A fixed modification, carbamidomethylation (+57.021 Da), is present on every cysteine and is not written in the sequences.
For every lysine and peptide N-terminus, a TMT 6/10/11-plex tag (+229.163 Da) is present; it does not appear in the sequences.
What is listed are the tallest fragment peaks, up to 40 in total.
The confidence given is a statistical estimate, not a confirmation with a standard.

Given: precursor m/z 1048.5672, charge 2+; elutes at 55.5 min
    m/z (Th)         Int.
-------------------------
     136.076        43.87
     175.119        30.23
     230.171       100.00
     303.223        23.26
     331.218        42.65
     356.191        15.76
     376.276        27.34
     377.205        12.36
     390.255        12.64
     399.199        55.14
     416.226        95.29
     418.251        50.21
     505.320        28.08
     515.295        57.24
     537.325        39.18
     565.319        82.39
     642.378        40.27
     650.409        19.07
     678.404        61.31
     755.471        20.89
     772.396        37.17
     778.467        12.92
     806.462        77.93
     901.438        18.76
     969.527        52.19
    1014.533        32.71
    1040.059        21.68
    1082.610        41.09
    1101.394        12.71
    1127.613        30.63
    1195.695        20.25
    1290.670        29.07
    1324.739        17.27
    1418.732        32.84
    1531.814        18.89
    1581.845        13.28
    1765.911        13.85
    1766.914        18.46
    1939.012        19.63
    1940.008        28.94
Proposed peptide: TSFIQYLLEQEVPGSR (prob. 0.99)
Mods: only the fixed ones; Elemental formula: C92[13C]4H151N22[15N]O29; Precursor error: +2.2 ppm; Explained intensity: 83%; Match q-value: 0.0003; From protein: EH domain-containing protein 2 (EHD2, Q9NZN4); Residues: 72-87; Species: Homo sapiens; Observed mass: 2095.120 Da; Order not fixed by the main ion series: Q10-E11, P13-S15
Fragment annotation: 175.119 is y1 +R | 416.226 is y4 +PGS | 515.295 is y5 +V | 772.396 is y7 +QE | 901.438 is y8 +E | 1127.613 is y10 +LL | 1290.670 is y11 +Y | 1418.732 is y12 +Q | 1531.814 is y13 +I | 1765.911 is y15 +SF | 331.218 is b1 +T | 418.251 is b2 +S | 565.319 is b3 +F | 678.404 is b4 +I | 806.462 is b5 +Q | 969.527 is b6 +Y | 1082.610 is b7 +L | 1195.695 is b8 +L | 1324.739 is b9 +E | 1581.845 is b11 +QE | 399.199 is y4-17 | 303.223 is a1 | 390.255 is a2 | 537.325 is a3 | 650.409 is a4 | 778.467 is a5 | 1040.059 is prec-17^2+ | 136.076 is immonium Y | 230.171 is intact tag | 1766.914 is y15 isotope

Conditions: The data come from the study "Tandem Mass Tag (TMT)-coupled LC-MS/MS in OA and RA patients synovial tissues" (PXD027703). The analysed material came from Homo sapiens. Recorded for this sample: run type: fraction series; material: synovial tissue; mixed groups: rheumatoid arthritis pools and osteoarthritis pools; extract: high pH reversed-phase peptide fraction. The proteins had been digested by trypsin. MS2 spectra: HCD, acquired on Q Exactive.